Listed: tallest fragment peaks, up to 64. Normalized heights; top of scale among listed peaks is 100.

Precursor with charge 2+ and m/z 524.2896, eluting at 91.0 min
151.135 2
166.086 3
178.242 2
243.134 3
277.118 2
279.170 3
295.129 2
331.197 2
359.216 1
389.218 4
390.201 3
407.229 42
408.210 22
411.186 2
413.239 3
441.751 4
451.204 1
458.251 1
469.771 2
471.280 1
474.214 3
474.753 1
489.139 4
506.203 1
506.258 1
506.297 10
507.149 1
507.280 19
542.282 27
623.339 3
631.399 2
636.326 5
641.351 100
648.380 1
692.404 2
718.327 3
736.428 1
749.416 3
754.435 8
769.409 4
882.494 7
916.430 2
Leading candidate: EEVALVQLF
Estimated probability: 0.99
Formula: C49H78N10O15
Theoretical neutral mass: 1046.5648 Da
Intensity explained: 67%
From protein: V-type proton ATPase 116 kDa subunit a 3 (TCIRG1, Q13488)
Observed mass: 1046.565 Da
Explained peaks: 166.086 -> y1, 279.170 -> y2, 389.218 -> y3-H2O, 390.201 -> y3-NH3, 407.229 -> y3, 411.186 -> b4-H2O, 413.239 -> int EVAL, 506.297 -> y4, 542.282 -> b5, 623.339 -> b6-H2O, 641.351 -> b6, 769.409 -> b7, 882.494 -> b8

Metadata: Material from Homo sapiens was analysed. Experimental condition: material: CD34-enriched hematopoietic progenitor cells from mobilized blood; clinical group: benign (no hematological malignancy); extract: HLA class I peptides (W6/32 immunoaffinity); method: nano-LC-MS/MS, Orbitrap Fusion Lumos, CID, positive. Enzyme field: none; sample not digested. Fragmentation was done with CID.